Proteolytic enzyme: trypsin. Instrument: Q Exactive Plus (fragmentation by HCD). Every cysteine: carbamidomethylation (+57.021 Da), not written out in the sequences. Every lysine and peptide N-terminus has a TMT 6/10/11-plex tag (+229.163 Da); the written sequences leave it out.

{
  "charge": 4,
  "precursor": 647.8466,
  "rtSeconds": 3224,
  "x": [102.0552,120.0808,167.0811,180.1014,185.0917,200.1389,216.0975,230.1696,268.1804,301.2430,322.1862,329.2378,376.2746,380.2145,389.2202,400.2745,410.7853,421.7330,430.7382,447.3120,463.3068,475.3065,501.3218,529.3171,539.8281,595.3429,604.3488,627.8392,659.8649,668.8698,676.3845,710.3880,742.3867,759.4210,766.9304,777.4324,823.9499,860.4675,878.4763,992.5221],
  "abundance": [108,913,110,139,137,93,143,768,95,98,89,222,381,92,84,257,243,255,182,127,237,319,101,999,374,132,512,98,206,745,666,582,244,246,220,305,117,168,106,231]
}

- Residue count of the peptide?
  16 residues in total.

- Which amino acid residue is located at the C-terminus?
  Residue: lysine (K).

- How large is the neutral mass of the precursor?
  In daltons, 2587.357, from (m/z − 1.00728) × 4.

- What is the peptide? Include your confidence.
  VAEFTTNLM[Oxidation]EEEEKSK (secure, 99%)

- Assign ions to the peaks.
  - b(3), 529.3171
- immonium F, 120.0808
- whole tag, 230.1696
- y(7)²⁺, 668.8698
- b(4), 676.3845
- y(8)-CH4SO²⁺, 710.3880
- y(6)²⁺, 604.3488
- y(1), 376.2746
- y(5)²⁺, 539.8281
- y(4)²⁺, 475.3065
- b(5), 777.4324
- b(2), 400.2745
- b(5)-H2O, 759.4210
- y(8)²⁺, 742.3867
- y(3)²⁺, 410.7853
- y(2), 463.3068
- b(7), 992.5221
- b(1), 329.2378
- y(7)-H2O²⁺, 659.8649
- b(6)-H2O, 860.4675
- internal TN, 216.0975
- y(6)-H2O²⁺, 595.3429
- immonium E, 102.0552
- b(6), 878.4763
- a(3), 501.3218
- a(1), 301.2430

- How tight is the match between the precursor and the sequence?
  theoretical_mz=647.8488; error=-3.3 ppm.

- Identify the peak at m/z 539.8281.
  m/z 539.8281 = y(5)²⁺; the last 5 residues (EEKSK), charge 2+.

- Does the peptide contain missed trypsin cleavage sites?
  Cleavage was missed after K14, for a total of 1.